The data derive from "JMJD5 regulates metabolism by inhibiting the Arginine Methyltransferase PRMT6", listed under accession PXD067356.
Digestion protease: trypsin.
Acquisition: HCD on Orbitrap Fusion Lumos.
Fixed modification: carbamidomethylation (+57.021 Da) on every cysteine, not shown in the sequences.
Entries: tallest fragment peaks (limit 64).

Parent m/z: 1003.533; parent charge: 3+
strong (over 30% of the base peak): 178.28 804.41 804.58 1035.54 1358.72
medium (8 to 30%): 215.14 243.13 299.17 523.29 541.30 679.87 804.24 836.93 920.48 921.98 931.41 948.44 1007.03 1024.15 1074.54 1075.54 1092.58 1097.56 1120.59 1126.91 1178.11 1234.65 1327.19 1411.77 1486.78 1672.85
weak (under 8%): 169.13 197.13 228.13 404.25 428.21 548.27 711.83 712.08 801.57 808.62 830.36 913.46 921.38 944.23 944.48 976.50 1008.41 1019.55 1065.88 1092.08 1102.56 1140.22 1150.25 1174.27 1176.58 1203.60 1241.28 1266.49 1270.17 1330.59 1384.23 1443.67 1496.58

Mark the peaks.
- y22++, 1035.54
- y13+, 1358.72
- a2+, 215.14
- y25++, 1178.11
- b5+, 541.30
- y24++, 1120.59
- y19++, 921.98
- b5-H2O+, 523.29
- y26++, 1234.65
- internal-INA, 299.17
- y17+, 1672.85
- y21++, 1007.03
- b2+, 243.13
- y17++, 836.93
- y15+, 1486.78
- y28++, 1327.19
- y13++, 679.87
- y23++ isotope, 1092.58
- y9+, 920.48
- internal-GIG, 228.13
- y10+, 1019.55
- y23++, 1092.08
- y4+, 404.25
- y19-NH3++, 913.46
- y27++, 1270.17

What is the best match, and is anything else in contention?
EIINAIDGIGGLGIGEGAPEIVTGSRDGTVK, near certain, 99%